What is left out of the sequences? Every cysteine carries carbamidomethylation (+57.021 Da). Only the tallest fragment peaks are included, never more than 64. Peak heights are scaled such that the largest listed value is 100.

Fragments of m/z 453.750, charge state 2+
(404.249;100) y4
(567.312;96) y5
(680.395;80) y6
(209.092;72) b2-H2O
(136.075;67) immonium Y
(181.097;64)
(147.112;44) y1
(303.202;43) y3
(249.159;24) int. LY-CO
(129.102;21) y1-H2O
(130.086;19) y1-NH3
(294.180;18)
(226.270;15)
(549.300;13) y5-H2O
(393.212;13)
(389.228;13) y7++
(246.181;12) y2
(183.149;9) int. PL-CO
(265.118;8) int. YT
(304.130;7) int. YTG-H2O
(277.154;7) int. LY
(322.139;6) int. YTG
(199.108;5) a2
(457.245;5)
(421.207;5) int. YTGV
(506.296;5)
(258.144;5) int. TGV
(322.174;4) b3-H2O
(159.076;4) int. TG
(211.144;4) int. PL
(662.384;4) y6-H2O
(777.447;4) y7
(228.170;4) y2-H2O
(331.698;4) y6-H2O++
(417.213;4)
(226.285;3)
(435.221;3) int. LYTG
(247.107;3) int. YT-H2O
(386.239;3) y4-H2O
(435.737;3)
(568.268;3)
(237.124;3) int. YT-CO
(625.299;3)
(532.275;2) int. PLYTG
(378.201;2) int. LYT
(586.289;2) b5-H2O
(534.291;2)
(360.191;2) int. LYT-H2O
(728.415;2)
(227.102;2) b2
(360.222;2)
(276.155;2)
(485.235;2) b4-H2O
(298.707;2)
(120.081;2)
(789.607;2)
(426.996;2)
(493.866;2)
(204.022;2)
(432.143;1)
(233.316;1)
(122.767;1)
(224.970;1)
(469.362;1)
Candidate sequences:
1) EPLYTGVK, almost certain, 99%
Modifications: none | Elemental formula: C42H67N9O13 | Explained intensity: 82% | Bond coverage: 7 of 7 | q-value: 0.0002 | Source protein: ATP synthase subunit alpha (atpA, Q96550) | Species: Chlamydomonas reinhardtii | Precursor neutral mass: 905.485 Da | Residues the ladder does not order: none

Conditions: The study's record names Synechocystis sp. PCC 6803 and Chlamydomonas reinhardtii. The sample: extract: co-immunoprecipitation eluate, in-gel trypsin digest. Digest: trypsin. For these spectra the fragmentation method was HCD.